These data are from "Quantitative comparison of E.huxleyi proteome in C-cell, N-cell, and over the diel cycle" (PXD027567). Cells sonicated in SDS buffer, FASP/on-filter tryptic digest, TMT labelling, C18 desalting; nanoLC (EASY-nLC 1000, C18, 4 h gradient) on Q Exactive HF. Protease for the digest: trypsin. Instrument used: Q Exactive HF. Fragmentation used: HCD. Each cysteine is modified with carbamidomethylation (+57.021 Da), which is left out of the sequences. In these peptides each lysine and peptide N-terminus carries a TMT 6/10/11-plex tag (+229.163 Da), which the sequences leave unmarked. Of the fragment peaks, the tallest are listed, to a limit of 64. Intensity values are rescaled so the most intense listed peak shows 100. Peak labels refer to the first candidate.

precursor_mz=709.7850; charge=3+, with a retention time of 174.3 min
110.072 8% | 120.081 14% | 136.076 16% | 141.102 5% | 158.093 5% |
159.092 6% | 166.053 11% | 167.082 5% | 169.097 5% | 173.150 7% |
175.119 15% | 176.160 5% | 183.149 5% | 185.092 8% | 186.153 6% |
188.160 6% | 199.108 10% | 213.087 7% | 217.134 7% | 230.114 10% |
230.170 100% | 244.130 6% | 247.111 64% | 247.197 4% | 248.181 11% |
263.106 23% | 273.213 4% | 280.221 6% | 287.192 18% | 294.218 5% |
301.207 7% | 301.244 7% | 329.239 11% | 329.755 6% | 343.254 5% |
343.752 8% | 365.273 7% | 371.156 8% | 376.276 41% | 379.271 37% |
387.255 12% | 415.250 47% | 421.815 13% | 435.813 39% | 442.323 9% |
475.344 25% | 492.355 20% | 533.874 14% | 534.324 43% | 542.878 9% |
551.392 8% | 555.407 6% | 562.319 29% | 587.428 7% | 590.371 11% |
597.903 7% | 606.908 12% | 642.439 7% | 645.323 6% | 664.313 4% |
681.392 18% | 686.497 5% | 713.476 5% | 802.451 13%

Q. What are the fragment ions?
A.
y1 376.276
y2 475.344
y3 590.371
y5 802.451
b1 587.428
b1^2 294.218
b2 686.497
b2^2 343.752
b3^2 379.271
b4^2 435.813
b5^2 492.355
b6^2 542.878
b7^2 606.908
b6-H2O^2 533.874
b7-H2O^2 597.903
tag ion 230.170

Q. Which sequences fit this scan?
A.
1. KVALLTQIPDDVK	0.99

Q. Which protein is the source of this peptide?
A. AAA+ ATPase domain-containing protein (EMIHUDRAFT_468866, R1EWL5), residues 101 to 113 (shared; other genes: 2).

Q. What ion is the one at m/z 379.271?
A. mz=379.271; ion=b3^2; description=the first 3 residues (KVA), charge 2+

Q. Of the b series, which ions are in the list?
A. b1, b2, b3, b4, b5, b6 and b7.